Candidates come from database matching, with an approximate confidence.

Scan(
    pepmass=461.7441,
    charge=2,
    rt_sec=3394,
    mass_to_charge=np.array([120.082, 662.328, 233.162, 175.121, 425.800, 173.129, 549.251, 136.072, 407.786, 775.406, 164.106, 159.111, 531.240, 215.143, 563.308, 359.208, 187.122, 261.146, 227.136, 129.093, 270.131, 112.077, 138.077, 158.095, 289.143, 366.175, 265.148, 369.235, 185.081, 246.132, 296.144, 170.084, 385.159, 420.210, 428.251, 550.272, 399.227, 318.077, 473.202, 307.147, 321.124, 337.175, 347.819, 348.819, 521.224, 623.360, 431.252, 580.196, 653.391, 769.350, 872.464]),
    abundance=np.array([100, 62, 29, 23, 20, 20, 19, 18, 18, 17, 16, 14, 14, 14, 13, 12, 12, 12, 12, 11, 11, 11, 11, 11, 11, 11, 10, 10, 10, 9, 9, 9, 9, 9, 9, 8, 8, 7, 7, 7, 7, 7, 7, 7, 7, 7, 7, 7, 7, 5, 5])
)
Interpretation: FLLENMR
Certainty: 99%
PTMs: none
Chemical formula: C41H67N11O11S
Share of listed intensity explained: 40%
Bond coverage: 5 of 6
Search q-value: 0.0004
Species: Corynebacterium glutamicum
Residues the ladder does not order: N5-M6
Fragment ions: 175.121 is y1, 420.210 is y3, 549.251 is y4, 662.328 is y5, 775.406 is y6, 158.095 is y1-NH3, 531.240 is y4-H2O, 233.162 is a2, 120.082 is imm. F

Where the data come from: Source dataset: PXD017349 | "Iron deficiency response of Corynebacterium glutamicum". Derived from Corynebacterium glutamicum ATCC 13032. Recorded for this sample: strain: ATCC 13032; genotype: wild type; material: cells; medium: glucose minimal medium; time: late exponential phase; treatment: regular iron; dose: 36 µM iron. enzyme=trypsin. MS/MS acquired on TripleTOF 6600.